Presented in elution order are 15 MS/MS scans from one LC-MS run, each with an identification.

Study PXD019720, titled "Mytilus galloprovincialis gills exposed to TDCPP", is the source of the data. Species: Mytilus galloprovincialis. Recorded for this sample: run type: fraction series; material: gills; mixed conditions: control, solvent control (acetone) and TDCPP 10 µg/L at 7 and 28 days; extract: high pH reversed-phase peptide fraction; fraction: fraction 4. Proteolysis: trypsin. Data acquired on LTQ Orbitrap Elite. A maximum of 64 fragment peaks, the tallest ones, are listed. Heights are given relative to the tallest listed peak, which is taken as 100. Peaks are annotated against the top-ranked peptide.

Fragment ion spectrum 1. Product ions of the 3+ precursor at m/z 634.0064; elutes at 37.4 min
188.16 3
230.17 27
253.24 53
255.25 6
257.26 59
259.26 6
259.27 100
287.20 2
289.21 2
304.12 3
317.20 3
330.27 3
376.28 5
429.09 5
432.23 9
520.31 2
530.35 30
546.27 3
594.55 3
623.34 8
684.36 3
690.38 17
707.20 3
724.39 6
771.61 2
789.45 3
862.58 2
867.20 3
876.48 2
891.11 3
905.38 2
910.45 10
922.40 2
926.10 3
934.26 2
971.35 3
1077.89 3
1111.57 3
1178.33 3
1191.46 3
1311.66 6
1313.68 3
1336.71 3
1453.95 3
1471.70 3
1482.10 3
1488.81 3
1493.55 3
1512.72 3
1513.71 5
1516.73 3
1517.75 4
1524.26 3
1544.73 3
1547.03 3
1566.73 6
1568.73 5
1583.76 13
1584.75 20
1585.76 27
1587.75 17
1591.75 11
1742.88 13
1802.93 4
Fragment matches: 376.28 y1 +K[TMT6plex], 623.34 y3 +SC[Carbamidomethyl], 724.39 y4 +T, 910.45 y6 +GE, 317.20 b1 +[TMT6plex]-S, 432.23 b2 +D, 546.27 b3 +N, 289.21 a1, 230.17 cleaved tag
Potential peptides: {"[TMT6plex]-SDNSK[TMT6plex]GETSC[Carbamidomethyl]K[TMT6plex]": "90%"}
Calculated mass: 1898.9976 Da | Organism: Mytilus galloprovincialis

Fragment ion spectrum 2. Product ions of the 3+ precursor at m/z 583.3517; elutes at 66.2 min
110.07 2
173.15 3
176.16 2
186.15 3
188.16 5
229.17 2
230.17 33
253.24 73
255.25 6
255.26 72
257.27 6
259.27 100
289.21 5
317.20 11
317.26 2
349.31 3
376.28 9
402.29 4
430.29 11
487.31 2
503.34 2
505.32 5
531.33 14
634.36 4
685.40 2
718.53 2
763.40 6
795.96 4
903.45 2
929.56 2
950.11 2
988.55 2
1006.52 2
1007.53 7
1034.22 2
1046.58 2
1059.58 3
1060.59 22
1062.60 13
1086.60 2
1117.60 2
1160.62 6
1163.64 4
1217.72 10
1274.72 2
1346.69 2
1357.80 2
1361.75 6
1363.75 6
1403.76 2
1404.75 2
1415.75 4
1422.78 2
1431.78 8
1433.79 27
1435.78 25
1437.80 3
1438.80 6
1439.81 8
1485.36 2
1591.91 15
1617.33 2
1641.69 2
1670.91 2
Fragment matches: 376.28 y1 +K[TMT6plex], 505.32 y2 +E, 634.36 y3 +E, 763.40 y4 +E, 1217.72 y6 +PK[TMT6plex], 317.20 b1 +[TMT6plex]-S, 430.29 b2 +I, 531.33 b3 +T, 487.31 y2-H2O, 289.21 a1, 402.29 a2, 503.34 a3, 230.17 cleaved tag
Potential peptides: {"[TMT6plex]-SITPK[TMT6plex]EEEK[TMT6plex]": "90%"}
Calculated mass: 1747.0336 Da

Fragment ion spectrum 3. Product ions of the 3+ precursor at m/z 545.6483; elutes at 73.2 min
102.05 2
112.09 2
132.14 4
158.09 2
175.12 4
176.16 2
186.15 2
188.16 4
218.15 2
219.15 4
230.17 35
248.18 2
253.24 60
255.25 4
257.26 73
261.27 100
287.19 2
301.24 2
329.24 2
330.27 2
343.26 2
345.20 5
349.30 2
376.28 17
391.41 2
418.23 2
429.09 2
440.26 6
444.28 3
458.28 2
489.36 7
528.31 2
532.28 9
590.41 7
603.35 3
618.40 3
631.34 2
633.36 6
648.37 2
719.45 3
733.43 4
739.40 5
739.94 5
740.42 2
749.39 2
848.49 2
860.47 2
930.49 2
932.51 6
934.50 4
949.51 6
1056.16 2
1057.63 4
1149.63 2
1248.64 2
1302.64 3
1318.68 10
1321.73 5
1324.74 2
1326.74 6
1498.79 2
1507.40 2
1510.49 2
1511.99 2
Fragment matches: 376.28 y1 +K[TMT6plex], 489.36 y2 +I, 590.41 y3 +T, 719.45 y4 +E, 848.49 y5 +E, 287.19 b1 +[TMT6plex]-G, 418.23 b2 +M, 532.28 b3 +N, 631.34 b4 +V, 603.35 a4, 102.05 Imm-E, 112.09 Imm-R-NH3, 230.17 cleaved tag
Potential peptides: {"[TMT6plex]-GMNVREETIK[TMT6plex]": "90%"}
Calculated mass: 1633.9227 Da | Organism: Mytilus galloprovincialis

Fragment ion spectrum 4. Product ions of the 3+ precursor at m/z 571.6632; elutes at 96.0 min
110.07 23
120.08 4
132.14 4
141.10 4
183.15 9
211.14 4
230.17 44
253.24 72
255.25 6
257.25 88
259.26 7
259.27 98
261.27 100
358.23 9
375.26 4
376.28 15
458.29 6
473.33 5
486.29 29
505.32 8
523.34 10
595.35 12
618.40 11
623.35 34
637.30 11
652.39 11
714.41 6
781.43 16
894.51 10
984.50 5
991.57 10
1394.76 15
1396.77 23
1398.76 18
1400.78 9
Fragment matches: 376.28 y1 +K[TMT6plex], 523.34 y2 +F, 652.39 y3 +E, 781.43 y4 +E, 894.51 y5 +L, 991.57 y6 +P, 358.23 b1 +[TMT6plex]-Q, 486.29 b2 +Q, 623.35 b3 +H, 458.29 a2, 595.35 a3, 110.07 Imm-H, 120.08 Imm-F, 230.17 cleaved tag
Potential peptides: {"[TMT6plex]-QQHVPLEEFK[TMT6plex]": "99%"}
Calculated mass: 1711.9663 Da | Organism: Mytilus galloprovincialis

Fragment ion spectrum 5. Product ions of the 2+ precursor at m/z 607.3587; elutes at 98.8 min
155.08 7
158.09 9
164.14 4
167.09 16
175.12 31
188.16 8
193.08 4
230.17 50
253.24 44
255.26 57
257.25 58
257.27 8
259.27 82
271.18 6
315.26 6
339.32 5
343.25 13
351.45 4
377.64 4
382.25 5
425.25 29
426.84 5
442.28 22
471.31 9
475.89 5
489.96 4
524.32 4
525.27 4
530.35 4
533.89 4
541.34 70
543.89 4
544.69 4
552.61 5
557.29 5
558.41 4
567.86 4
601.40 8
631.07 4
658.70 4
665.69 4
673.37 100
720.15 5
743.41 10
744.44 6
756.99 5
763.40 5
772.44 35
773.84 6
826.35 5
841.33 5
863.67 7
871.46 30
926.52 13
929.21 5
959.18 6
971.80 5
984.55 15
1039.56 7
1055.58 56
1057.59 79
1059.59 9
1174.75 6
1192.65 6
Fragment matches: 175.12 y1 +R, 442.28 y4 +PGI, 541.34 y5 +V, 271.18 y5^2, 743.41 y7 +SD, 871.46 y8 +Q, 343.25 b1 +[TMT6plex]-L, 471.31 b2 +Q, 673.37 b4 +SD, 772.44 b5 +V, 926.52 b7 +PG, 158.09 y1-NH3, 425.25 y4-NH3, 524.32 y5-NH3, 315.26 a1, 530.35 a3, 744.44 a5, 230.17 cleaved tag
Potential peptides: {"[TMT6plex]-LQSDVPGIR": "99%"}
Calculated mass: 1212.7029 Da

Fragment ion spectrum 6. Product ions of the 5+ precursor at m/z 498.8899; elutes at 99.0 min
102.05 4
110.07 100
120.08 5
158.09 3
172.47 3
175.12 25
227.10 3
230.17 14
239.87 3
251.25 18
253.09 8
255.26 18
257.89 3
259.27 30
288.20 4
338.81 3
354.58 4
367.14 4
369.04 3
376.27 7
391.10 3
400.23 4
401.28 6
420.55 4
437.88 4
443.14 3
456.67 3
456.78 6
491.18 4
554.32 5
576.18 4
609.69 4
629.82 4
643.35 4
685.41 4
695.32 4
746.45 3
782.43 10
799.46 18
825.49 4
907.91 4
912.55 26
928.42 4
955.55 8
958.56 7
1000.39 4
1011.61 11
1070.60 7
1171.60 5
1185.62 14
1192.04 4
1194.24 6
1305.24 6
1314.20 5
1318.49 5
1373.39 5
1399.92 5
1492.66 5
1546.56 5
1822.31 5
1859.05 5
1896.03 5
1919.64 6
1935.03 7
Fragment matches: 175.12 y1 +R, 288.20 y2 +I, 401.28 y3 +L, 799.46 b5, 400.23 b5^2, 912.55 b6 +L, 456.78 b6^2, 1011.61 b7 +V, 158.09 y1-NH3, 554.32 b3-NH3, 782.43 b5-NH3, 227.10 int PE, 253.09 int HD, 367.14 int HDN, 102.05 Imm-E, 110.07 Imm-H, 230.17 cleaved tag
Potential peptides: {"[TMT6plex]-RQGIDLVHDNPEK[TMT6plex]ELIR": "90%"}
Calculated mass: 2489.4120 Da | Organism: Mytilus galloprovincialis

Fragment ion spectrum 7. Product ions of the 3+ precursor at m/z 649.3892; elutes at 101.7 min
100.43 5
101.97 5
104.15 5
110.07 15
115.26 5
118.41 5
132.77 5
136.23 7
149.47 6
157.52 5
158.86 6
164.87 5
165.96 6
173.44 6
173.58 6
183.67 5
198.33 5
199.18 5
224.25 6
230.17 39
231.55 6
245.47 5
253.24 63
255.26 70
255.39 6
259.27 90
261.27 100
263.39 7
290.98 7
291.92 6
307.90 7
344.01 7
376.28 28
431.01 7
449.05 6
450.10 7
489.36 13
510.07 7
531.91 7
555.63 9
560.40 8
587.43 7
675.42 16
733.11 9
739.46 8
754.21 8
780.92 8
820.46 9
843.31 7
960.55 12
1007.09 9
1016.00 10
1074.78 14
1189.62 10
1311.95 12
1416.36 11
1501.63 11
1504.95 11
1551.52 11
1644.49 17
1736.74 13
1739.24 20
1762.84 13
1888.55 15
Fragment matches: 376.28 y1 +K[TMT6plex], 489.36 y2 +L, 560.40 y3 +A, 675.42 y4 +D, 960.55 y7 +GLD, 1189.62 y9 +ND, 587.43 b1 +[TMT6plex]-K[TMT6plex], 230.17 cleaved tag
Potential peptides: {"[TMT6plex]-K[TMT6plex]AVNDGLDDALK[TMT6plex]": "90%"}
Calculated mass: 1945.1453 Da | Organism: Mytilus galloprovincialis

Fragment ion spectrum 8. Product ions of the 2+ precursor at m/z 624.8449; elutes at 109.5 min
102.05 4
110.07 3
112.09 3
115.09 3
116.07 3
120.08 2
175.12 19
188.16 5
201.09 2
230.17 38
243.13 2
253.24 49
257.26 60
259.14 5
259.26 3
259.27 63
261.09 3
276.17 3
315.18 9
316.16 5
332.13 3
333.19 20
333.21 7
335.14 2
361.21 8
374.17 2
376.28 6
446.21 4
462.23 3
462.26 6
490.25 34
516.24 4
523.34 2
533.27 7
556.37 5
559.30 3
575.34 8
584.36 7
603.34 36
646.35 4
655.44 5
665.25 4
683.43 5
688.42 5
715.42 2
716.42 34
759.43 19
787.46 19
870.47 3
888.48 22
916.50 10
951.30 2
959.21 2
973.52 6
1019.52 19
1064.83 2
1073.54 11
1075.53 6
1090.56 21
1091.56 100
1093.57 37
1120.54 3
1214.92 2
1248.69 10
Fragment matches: 175.12 y1 +R, 276.17 y2 +T, 333.19 y3 +G, 462.23 y4 +E, 533.27 y5 +A, 646.35 y6 +I, 759.43 y7 +L, 888.48 y8 +E, 361.21 b1 +[TMT6plex]-M, 490.25 b2 +E, 603.34 b3 +L, 716.42 b4 +I, 787.46 b5 +A, 916.50 b6 +E, 973.52 b7 +G, 259.14 y2-NH3, 315.18 y3-H2O, 316.16 y3-NH3, 516.24 y5-NH3, 870.47 y8-H2O, 333.21 a1, 462.26 a2, 575.34 a3, 688.42 a4, 1248.69 precursor, 102.05 Imm-E, 112.09 Imm-R-NH3, 230.17 cleaved tag
Potential peptides: {"[TMT6plex]-MELIAEGTR": "99%"}
Calculated mass: 1247.6747 Da | Organism: Mytilus galloprovincialis

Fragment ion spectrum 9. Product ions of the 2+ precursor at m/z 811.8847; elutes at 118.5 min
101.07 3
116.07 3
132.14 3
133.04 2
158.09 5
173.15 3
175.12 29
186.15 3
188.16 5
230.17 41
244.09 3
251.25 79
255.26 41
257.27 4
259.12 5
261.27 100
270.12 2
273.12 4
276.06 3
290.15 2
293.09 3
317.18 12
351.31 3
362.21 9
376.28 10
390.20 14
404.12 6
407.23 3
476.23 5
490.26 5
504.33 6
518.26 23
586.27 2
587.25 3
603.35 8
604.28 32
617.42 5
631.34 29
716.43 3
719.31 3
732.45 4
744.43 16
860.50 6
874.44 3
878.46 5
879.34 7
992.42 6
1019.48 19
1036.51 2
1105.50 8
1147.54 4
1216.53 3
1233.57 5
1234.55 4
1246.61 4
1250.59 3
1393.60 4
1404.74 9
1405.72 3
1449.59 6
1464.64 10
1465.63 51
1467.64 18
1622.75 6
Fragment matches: 175.12 y1 +R, 290.15 y2 +D, 476.23 y3 +W, 604.28 y4 +Q, 719.31 y5 +D, 879.34 y6 +C[Carbamidomethyl], 992.42 y7 +I, 1105.50 y8 +L, 1233.57 y9 +Q, 390.20 b1 +[TMT6plex]-C[Carbamidomethyl], 518.26 b2 +Q, 631.34 b3 +L, 744.43 b4 +I, 1019.48 b6 +C[Carbamidomethyl]D, 1147.54 b7 +Q, 158.09 y1-NH3, 273.12 y2-NH3, 586.27 y4-H2O, 587.25 y4-NH3, 362.21 a1, 490.26 a2, 603.35 a3, 1622.75 precursor, 404.12 int C[Carbamidomethyl]DQ, 101.07 Imm-Q, 133.04 Imm-C(cam), 230.17 cleaved tag
Potential peptides: {"[TMT6plex]-C[Carbamidomethyl]QLIC[Carbamidomethyl]DQWDR": "99%"}
Calculated mass: 1621.7544 Da | Organism: Mytilus galloprovincialis

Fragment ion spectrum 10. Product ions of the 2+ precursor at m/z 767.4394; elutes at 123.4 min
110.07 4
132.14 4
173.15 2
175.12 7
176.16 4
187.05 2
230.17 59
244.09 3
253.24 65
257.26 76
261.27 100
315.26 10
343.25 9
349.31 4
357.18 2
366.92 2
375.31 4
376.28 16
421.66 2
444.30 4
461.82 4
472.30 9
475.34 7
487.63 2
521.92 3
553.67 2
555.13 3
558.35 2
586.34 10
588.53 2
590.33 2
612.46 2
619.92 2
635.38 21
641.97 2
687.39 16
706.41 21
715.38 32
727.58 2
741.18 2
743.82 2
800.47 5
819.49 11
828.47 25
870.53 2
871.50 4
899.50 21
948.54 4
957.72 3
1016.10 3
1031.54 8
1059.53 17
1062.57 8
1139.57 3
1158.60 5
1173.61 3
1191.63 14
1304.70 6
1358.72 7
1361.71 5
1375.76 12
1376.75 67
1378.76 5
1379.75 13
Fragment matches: 376.28 y1 +K[TMT6plex], 475.34 y2 +V, 635.38 y3 +C[Carbamidomethyl], 706.41 y4 +A, 819.49 y5 +L, 948.54 y6 +E, 1191.63 y8 +EN, 343.25 b1 +[TMT6plex]-L, 472.30 b2 +E, 586.34 b3 +N, 715.38 b4 +E, 828.47 b5 +L, 899.50 b6 +A, 1059.53 b7 +C[Carbamidomethyl], 1158.60 b8 +V, 1173.61 y8-H2O, 315.26 a1, 444.30 a2, 558.35 a3, 687.39 a4, 800.47 a5, 1031.54 a7, 357.18 int NEL, 230.17 cleaved tag
Potential peptides: {"[TMT6plex]-LENELAC[Carbamidomethyl]VK[TMT6plex]": "99%"}
Calculated mass: 1532.8638 Da | Organism: Mytilus galloprovincialis

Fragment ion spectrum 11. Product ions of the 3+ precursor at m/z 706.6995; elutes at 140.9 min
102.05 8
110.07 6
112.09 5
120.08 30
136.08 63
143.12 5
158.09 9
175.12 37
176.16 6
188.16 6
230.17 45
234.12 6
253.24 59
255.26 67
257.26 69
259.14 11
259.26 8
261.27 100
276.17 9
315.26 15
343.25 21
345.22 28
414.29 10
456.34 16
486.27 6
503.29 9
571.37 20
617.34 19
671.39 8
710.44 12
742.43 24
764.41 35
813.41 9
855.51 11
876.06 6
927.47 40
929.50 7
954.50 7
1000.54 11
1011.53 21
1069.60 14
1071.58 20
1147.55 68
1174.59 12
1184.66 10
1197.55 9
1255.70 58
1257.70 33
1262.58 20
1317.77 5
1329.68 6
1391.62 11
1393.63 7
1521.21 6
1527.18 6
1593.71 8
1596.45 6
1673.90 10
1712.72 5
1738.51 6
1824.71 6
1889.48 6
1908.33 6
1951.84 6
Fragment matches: 175.12 y1 +R, 276.17 y2 +T, 503.29 y4 +NL, 617.34 y5 +N, 764.41 y6 +F, 927.47 y7 +Y, 1147.55 y9 +GY, 1262.58 y10 +D, 1391.62 y11 +E, 343.25 b1 +[TMT6plex]-L, 456.34 b2 +L, 571.37 b3 +D, 486.27 b6^2 +RED, 158.09 y1-NH3, 259.14 y2-NH3, 710.44 b4-NH3, 954.50 b6-NH3, 1011.53 b7-NH3, 1174.59 b8-NH3, 315.26 a1, 102.05 Imm-E, 112.09 Imm-R-NH3, 120.08 Imm-F, 136.08 Imm-Y, 230.17 cleaved tag
Potential peptides: {"[TMT6plex]-LLDREDGYYFNNLTR": "99%"}
Calculated mass: 2117.0745 Da | Organism: Mytilus galloprovincialis

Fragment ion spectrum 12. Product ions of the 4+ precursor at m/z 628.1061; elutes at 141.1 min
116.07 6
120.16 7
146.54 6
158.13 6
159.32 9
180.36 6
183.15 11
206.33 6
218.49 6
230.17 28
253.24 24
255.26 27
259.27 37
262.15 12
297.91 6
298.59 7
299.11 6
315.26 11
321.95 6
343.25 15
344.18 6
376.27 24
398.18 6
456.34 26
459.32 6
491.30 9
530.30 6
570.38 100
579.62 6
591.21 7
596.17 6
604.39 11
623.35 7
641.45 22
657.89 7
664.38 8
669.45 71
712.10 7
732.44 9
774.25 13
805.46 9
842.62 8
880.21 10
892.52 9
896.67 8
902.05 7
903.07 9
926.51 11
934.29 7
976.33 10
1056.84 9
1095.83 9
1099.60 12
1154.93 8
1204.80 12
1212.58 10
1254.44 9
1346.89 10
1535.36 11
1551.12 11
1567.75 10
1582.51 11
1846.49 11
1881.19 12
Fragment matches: 376.27 y1 +K[TMT6plex], 491.30 y2 +D, 805.46 y5 +VNT, 343.25 b1 +[TMT6plex]-I, 456.34 b2 +I, 570.38 b3 +N, 669.45 b4 +V, 315.26 a1, 641.45 a4, 230.17 cleaved tag
Potential peptides: {"[TMT6plex]-IINVVGDPIDERGPVNTDK[TMT6plex]": "90%"}
Calculated mass: 2508.3953 Da | Organism: Mytilus galloprovincialis

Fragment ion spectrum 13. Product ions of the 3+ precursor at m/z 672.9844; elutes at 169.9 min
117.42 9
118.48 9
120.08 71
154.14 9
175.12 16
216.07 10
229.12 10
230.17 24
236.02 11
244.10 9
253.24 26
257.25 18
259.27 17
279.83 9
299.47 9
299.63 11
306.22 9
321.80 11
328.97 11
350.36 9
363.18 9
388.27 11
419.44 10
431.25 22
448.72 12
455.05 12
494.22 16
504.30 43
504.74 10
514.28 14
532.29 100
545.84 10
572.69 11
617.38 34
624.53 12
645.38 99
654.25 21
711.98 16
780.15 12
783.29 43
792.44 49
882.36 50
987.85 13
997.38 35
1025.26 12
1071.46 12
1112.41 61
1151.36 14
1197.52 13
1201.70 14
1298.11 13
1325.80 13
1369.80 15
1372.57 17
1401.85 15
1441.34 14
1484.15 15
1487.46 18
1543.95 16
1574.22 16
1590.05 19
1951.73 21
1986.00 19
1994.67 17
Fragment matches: 175.12 y1 +R, 363.18 y3 +GM, 494.22 y4 +M, 654.25 y5 +C[Carbamidomethyl], 783.29 y6 +E, 882.36 y7 +V, 1112.41 y9 +DD, 1372.57 y11 +FI, 431.25 b2 +[TMT6plex]-SN, 532.29 b3 +T, 645.38 b4 +L, 792.44 b5 +F, 514.28 b3-H2O, 504.30 a3, 617.38 a4, 229.12 int ID, 120.08 Imm-F, 230.17 cleaved tag
Potential peptides: {"[TMT6plex]-SNTLFIDDVEC[Carbamidomethyl]MGMR": "99%"}
Calculated mass: 2015.9318 Da | Organism: Mytilus galloprovincialis

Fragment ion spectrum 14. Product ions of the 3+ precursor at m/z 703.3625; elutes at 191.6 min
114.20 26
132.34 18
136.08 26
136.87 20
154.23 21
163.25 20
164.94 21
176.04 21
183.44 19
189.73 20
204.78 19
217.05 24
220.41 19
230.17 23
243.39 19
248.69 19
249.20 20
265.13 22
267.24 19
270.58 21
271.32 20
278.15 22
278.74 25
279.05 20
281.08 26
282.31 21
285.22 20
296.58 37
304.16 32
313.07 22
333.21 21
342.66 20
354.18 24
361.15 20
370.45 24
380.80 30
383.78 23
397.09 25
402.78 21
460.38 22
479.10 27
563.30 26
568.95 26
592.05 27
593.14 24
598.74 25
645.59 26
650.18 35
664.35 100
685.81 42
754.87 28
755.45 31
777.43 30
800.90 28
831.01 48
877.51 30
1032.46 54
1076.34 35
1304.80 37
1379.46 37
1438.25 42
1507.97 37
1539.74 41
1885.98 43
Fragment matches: 304.16 y2 +ER, 1032.46 y8, 563.30 b3 +[TMT6plex]-FDA, 664.35 b4 +T, 777.43 b5 +L, 230.17 cleaved tag
Potential peptides: {"[TMT6plex]-FDATLVSLQDQLEDER": "90%"}
Calculated mass: 2107.0636 Da | Organism: Mytilus galloprovincialis

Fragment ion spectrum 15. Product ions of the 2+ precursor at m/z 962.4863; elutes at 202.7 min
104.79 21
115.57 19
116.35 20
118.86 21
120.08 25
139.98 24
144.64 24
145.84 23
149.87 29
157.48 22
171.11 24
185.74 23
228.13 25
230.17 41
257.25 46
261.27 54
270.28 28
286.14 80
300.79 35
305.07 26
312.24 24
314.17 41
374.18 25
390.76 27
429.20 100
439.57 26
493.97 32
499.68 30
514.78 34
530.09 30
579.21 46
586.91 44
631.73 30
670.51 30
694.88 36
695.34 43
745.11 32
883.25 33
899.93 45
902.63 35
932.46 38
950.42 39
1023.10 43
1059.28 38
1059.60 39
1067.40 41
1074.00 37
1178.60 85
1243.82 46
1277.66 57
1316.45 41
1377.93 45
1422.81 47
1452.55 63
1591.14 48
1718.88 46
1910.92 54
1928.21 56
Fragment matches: 1178.60 y8, 1277.66 y9 +V, 314.17 b3 +[Acetyl]-TGL, 429.20 b4 +D, 120.08 Imm-F, 230.17 cleaved tag
Potential peptides: {"[Acetyl]-TGLDAFVGSWQEQSK[TMT6plex]": "90%"}
Calculated mass: 1922.9577 Da | Organism: Mytilus galloprovincialis